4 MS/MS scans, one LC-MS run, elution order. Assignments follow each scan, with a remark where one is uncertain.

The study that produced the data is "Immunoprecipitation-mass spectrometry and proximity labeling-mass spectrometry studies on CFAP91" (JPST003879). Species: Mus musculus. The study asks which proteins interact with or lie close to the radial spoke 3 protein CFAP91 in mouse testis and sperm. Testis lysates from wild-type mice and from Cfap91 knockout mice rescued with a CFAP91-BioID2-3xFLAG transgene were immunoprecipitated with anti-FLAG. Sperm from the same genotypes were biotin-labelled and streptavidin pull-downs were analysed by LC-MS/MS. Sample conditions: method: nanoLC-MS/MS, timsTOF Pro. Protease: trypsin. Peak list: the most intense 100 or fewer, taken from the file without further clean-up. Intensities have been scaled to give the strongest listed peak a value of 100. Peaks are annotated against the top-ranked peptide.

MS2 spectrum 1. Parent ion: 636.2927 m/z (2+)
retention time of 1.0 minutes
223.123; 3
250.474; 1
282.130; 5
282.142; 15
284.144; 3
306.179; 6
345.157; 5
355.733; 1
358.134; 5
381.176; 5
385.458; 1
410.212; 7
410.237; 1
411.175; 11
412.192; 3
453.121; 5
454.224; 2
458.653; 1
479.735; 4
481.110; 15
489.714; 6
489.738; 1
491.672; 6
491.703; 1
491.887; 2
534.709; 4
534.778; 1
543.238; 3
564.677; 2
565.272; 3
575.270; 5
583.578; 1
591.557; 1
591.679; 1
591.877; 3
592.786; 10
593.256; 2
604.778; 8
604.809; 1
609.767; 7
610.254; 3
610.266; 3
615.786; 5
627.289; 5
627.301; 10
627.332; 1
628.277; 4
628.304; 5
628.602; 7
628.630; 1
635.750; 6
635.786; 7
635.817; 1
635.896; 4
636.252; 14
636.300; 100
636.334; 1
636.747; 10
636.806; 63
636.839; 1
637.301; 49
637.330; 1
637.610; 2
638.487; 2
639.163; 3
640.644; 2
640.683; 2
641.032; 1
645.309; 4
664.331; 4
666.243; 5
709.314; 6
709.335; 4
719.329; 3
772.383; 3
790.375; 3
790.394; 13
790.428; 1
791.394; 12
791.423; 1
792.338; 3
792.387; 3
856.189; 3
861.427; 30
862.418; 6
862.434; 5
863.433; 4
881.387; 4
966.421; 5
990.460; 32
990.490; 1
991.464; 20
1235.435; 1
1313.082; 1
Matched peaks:
  790.394 y6
  861.427 y7 +A
  990.460 y8 +E
  592.786 y9++ +H[Carbamidomethyl]
  610.254 b5
  709.335 b6 +V
  966.421 b8 +QE
  645.309 y5-NH3
  772.383 y6-H2O
  627.289 precursor-H2O++
  636.300 precursor++
  636.806 precursor++ M+1
  791.394 y6 M+1
  862.434 y7 M+1
  863.433 y7 M+2
  991.464 y8 M+1
Likeliest peptide: SH[Carbamidomethyl]EAQVQEMR (confidence 45%) / [Carbamidomethyl]-SHEAQVQEMR (confidence 15%)
These differ only in where the modification sits.

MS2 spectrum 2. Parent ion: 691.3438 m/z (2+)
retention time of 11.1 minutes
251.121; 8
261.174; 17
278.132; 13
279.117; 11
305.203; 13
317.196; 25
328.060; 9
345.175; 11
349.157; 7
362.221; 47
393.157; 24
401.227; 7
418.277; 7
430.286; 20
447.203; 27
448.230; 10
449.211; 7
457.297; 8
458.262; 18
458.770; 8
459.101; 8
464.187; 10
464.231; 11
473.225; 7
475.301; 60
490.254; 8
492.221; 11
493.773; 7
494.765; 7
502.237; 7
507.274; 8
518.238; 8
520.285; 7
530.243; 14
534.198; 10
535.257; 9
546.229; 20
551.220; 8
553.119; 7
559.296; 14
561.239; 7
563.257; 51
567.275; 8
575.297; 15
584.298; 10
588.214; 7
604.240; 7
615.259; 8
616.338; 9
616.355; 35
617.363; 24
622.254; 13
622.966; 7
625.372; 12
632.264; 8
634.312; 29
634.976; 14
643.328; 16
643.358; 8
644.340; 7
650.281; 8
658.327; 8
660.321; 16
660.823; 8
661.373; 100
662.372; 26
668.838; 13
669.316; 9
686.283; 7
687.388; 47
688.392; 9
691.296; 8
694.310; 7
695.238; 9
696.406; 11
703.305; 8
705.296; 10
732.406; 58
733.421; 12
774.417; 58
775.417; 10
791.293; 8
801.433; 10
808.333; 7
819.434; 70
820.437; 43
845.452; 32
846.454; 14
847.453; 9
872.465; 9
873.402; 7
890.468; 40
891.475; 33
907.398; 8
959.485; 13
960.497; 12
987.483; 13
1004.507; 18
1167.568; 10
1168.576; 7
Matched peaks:
  661.373 y5
  732.406 y6 +A
  819.434 y7 +S
  890.468 y8 +A
  1004.507 y9 +N
  1167.568 y10 +Y
  584.298 y10++
  563.257 b5
  650.281 b6 +S
  907.398 b8 +AW
  345.175 y3-NH3
  458.262 y4-NH3
  643.358 y5-H2O
  644.340 y5-NH3
  801.433 y7-H2O
  872.465 y8-H2O
  987.483 y9-NH3
  575.297 y10-H2O++
  546.229 b5-NH3
  632.264 b6-H2O
  703.305 b7-H2O
  535.257 a5
  662.372 y5 M+1
  820.437 y7 M+1
  891.475 y8 M+1
  1168.576 y10 M+1
Likeliest peptide: VDYNASAWLTKN (confidence 99%)
Mass error: +4.1 ppm | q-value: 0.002 | Source protein: Myosin-11 (Myh11, O08638) | Location: 584-595 | Organism: Mus musculus

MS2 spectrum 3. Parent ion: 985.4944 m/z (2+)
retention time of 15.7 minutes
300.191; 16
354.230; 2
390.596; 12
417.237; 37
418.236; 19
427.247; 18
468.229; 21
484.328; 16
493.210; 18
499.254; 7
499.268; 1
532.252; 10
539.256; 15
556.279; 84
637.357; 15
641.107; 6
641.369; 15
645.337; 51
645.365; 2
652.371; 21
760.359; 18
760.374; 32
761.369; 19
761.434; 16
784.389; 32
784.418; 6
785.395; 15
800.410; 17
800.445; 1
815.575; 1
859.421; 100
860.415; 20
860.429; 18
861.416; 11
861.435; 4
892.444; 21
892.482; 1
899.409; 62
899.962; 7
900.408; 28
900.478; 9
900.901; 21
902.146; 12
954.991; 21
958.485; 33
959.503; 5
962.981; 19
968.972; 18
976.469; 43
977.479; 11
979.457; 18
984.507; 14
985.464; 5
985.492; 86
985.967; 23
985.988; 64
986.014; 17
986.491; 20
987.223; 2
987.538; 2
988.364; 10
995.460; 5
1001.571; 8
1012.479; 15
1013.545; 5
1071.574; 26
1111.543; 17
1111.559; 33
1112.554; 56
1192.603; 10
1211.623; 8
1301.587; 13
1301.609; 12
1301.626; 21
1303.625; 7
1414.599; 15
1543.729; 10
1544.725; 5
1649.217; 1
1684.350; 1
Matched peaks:
  532.252 y4
  645.337 y5 +L
  760.359 y6 +D
  859.421 y7 +V
  958.485 y8 +V
  1071.574 y9 +L
  1301.626 y11 +DD
  1543.729 y13 +EL
  556.279 b4
  784.389 b6 +LD
  899.409 b7 +D
  1012.479 b8 +L
  1111.559 b9 +V
  539.256 b4-NH3
  995.460 b8-NH3
  1192.603 b10-H2O
  976.469 precursor-H2O++
  985.492 precursor++
  785.395 b6 M+1
  860.429 y7 M+1
  861.435 y7 M+2
  900.408 b7 M+1
  985.988 precursor++ M+1
  986.491 precursor++ M+2
  1544.725 y13 M+1
Likeliest peptide: [Carbamidomethyl]-LQQELDDLVVDLDNQR (confidence 70%)

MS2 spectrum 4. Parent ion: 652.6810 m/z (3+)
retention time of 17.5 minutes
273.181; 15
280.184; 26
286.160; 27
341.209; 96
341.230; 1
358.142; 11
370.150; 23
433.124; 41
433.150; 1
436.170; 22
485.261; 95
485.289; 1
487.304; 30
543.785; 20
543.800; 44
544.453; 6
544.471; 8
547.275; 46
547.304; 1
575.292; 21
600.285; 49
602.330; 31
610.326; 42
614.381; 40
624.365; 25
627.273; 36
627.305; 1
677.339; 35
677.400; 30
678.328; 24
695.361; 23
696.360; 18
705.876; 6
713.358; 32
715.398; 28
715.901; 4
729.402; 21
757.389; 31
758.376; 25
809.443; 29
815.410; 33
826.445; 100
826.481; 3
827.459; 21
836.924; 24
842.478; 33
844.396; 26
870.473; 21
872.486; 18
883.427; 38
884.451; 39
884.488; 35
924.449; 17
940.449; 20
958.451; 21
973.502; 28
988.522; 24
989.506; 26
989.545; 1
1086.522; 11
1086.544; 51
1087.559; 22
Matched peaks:
  713.358 y6
  826.445 y7 +L
  989.506 y8 +Y
  543.785 y9++ +P
  705.876 y12++ +PNL
  836.924 y14++ +DF
  757.389 b7
  870.473 b8 +L
  884.451 y15-H2O++
  842.478 a8
Likeliest peptide: LGLDFPNLPYLIDGSH[Carbamidomethyl]K (confidence 40%) / LGLDFPNLPYLID[Carbamidomethyl]GSHK (confidence 30%)
These differ only in where the modification sits.